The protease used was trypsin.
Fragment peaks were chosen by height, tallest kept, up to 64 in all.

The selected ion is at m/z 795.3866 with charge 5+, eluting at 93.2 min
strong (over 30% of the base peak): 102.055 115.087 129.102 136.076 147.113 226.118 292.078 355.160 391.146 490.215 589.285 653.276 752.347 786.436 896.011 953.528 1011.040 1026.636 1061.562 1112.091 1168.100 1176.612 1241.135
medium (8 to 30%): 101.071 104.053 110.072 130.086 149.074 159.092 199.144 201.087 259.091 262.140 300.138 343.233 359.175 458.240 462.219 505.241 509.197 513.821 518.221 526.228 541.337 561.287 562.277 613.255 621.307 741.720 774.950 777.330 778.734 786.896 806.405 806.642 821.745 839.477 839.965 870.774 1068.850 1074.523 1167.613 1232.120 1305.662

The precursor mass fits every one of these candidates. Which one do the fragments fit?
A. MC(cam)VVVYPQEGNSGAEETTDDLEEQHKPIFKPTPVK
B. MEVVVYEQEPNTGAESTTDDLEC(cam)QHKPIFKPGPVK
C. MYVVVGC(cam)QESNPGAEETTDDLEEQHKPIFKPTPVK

Option A, MC(cam)VVVYPQEGNSGAEETTDDLEEQHKPIFKPTPVK. Matched b and y fragment ions: 21 for A, 2 for B and 15 for C.

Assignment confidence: 0.99
Marked peaks: 101.071 [imm(Q)], 102.055 [imm(E)], 104.053 [imm(M)], 110.072 [imm(H)], 129.102 [y1-H2O], 130.086 [y1-NH3], 136.076 [imm(Y)], 147.113 [y1], 199.144 [int. VV], 201.087 [int. AE], 226.118 [int. PQ], 259.091 [int. EE], 292.078 [b2], 343.233 [y3], 355.160 [int. PQE], 359.175 [int. C(cam)VV], 391.146 [b3], 458.240 [int. C(cam)VVV], 462.219 [a4], 490.215 [b4], 513.821 [y9++], 518.221 [int. YPQE], 526.228 [int. PQEGN], 541.337 [y5], 561.287 [a5], 589.285 [b5], 613.255 [int. PQEGNS], 741.720 [y19+++], 752.347 [b6], 774.950 [y13++], 839.477 [y14++], 896.011 [y15++], 953.528 [y16++], 1011.040 [y17++], 1026.636 [y9], 1061.562 [y18++], 1074.523 [y29+++], 1112.091 [y19++], 1167.613 [y20-H2O++], 1168.100 [y20-NH3++], 1176.612 [y20++], 1232.120 [y21-H2O++], 1241.135 [y21++]